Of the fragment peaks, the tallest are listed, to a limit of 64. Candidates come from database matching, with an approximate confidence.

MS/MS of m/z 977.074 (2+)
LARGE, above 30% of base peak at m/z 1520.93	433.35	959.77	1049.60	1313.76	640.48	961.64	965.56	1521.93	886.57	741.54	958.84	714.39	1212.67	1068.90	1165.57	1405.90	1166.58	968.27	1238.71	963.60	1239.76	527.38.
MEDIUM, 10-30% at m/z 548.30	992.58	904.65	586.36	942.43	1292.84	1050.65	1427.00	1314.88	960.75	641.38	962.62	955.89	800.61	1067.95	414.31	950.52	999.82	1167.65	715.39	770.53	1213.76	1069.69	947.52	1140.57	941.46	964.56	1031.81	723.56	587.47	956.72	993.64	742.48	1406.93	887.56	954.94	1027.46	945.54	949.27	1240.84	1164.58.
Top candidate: (tmt)-ALLITYGPYAIN(deam)GK(tmt) [99%]
Chemical formula: C87[13C]8H151N17[15N]2O24 | Explained intensity: 57% | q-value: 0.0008 | Protein: Methyltransferase-like 26 (METTL26, Q96S19) | Protein positions: 134-147 | Taxon: Homo sapiens | Observed mass: 1952.133 Da
Fragment ions:
b12 1520.93
y2 433.35
y8 1049.60
y10 1313.76
b4 640.48
b7 961.64
b12 iso1 1521.93
b6-H2O 886.57
b5 741.54
y11 2+ or y5-H2O 714.39
y9 1212.67
b11 1405.90
precursor-H2O 2+ 968.27
b3 527.38
y3 548.30
y7 992.58
b6 904.65
b10 1292.84
y8 iso1 1050.65
y10 iso1 1314.88
b4 iso1 641.38
b7 iso1 962.62
b2 414.31
y12 2+ 770.53
y9 iso1 1213.76
b5-H2O 723.56
y7 iso1 993.64
b5 iso1 742.48
b11 iso1 1406.93
b6-H2O iso1 887.56

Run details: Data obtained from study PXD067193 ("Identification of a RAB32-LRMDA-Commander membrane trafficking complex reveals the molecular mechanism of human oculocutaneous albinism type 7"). The sample originates from Homo sapiens. Proteins were cut into peptides with trypsin. The spectra were recorded with CID fragmentation. MS2 resolution: low (0.5 m/z tolerance).